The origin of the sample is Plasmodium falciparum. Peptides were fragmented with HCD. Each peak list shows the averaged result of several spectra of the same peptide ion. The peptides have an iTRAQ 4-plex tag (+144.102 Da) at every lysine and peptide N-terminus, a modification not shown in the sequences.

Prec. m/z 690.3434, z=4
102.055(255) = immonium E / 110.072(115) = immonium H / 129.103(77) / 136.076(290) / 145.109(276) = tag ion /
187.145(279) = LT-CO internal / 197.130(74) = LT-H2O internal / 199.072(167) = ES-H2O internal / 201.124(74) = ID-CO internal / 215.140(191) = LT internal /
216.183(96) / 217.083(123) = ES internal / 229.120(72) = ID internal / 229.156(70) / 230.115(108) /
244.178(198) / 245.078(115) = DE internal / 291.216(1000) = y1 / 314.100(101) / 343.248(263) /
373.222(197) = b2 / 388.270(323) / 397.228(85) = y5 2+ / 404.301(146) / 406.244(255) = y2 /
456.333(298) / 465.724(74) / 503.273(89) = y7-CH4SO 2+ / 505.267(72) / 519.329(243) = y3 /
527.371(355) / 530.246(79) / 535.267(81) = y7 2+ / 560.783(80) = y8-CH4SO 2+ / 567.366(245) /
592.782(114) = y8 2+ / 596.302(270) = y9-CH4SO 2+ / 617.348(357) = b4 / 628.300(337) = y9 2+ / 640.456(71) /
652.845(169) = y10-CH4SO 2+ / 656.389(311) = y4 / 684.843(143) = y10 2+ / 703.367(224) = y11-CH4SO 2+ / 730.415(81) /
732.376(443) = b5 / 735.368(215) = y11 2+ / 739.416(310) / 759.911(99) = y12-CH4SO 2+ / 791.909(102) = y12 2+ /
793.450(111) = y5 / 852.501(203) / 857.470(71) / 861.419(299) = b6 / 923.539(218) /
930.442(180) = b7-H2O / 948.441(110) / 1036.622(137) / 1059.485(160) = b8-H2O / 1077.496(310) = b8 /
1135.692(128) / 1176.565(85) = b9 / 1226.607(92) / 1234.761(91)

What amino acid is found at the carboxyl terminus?
Lysine, K.

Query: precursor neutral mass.
A neutral mass of 2757.344 Da follows from (m/z − 1.00728) × 4.

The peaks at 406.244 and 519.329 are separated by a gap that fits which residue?
The match is leucine or isoleucine (L/I): gap 113.085, residue mass 113.084.

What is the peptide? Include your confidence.
IDMIDESEVLTIADEM(ox)HHIDK
Confidence: 99%